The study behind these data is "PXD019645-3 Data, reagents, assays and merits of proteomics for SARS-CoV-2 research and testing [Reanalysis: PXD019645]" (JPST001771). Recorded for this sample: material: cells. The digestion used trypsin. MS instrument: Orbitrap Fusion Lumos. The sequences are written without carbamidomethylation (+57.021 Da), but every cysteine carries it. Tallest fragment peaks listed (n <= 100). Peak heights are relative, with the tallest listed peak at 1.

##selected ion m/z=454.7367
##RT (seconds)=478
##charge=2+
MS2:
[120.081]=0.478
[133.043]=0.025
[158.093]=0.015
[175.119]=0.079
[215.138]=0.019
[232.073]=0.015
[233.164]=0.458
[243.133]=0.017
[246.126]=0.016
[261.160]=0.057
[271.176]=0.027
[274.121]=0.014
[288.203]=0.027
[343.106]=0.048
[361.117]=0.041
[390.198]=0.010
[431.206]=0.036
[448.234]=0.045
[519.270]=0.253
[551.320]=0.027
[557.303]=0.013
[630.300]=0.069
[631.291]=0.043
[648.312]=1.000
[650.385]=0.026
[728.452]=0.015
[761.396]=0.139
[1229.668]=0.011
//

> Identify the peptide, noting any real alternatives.
FIEACLR
Est. probability: 99%
Competing matches: none

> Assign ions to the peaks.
[(648.31, "y5"), (120.08, "immonium F"), (233.16, "a2"), (519.27, "y4"), (761.40, "y6"), (175.12, "y1"), (630.30, "y5-H2O"), (261.16, "b2"), (343.11, "EAC-H2O internal"), (448.23, "y3"), (631.29, "y5-NH3"), (361.12, "EAC internal"), (431.21, "y3-NH3"), (271.18, "y2-NH3"), (288.20, "y2"), (133.04, "immonium C(cam)"), (215.14, "IE-CO internal"), (243.13, "IE internal"), (246.13, "CL-CO internal"), (158.09, "y1-NH3"), (232.07, "AC internal"), (274.12, "CL internal"), (390.20, "b3")]

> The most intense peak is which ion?
m/z 648.312 = y5; the last 5 residues (EACLR), charge 1+.